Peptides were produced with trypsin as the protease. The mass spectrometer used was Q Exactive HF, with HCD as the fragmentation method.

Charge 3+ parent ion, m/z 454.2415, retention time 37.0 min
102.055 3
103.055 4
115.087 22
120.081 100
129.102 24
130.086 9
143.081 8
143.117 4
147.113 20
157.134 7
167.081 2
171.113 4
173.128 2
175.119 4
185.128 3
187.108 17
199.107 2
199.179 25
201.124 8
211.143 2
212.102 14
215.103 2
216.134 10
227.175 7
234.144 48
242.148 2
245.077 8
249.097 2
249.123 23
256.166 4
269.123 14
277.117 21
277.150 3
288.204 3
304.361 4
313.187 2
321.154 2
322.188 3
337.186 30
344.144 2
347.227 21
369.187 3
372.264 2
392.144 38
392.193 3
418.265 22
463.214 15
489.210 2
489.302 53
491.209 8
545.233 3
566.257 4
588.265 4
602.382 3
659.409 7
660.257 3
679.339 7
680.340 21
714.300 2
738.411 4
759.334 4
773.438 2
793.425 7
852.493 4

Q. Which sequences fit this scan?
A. FEDVPNGLAALSK
Conf.: 99%

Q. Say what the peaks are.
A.
immonium E: 102.06
internal AA-CO: 115.09
immonium F: 120.08
y1-H2O: 129.10
y1-NH3: 130.09
internal AA: 143.08
internal GL-CO: 143.12
y1: 147.11
internal LA-CO: 157.13
internal GL: 171.11
internal LA: 185.13
internal DV-CO: 187.11
y4-NH3^2: 201.12
internal PN: 212.10
internal DV: 215.10
y2-H2O: 216.13
y2: 234.14
internal GLA: 242.15
internal ED: 245.08
a2: 249.12
internal LAA: 256.17
internal PNG: 269.12
b2: 277.12
internal GLAA: 313.19
internal EDV: 344.14
y3: 347.23
b3: 392.14
y4: 418.27
a4: 463.21
y5: 489.30
b4: 491.21
b5: 588.27
y6: 602.38
y7: 659.41
b7: 759.33
y9-H2O: 852.49

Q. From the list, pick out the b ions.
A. b2, b3, b4, b5 and b7.

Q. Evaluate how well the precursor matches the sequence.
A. Compared with the calculated m/z (454.2418), the error amounts to -0.6 ppm.

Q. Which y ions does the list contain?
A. y1, y2, y3, y4, y5, y6 and y7.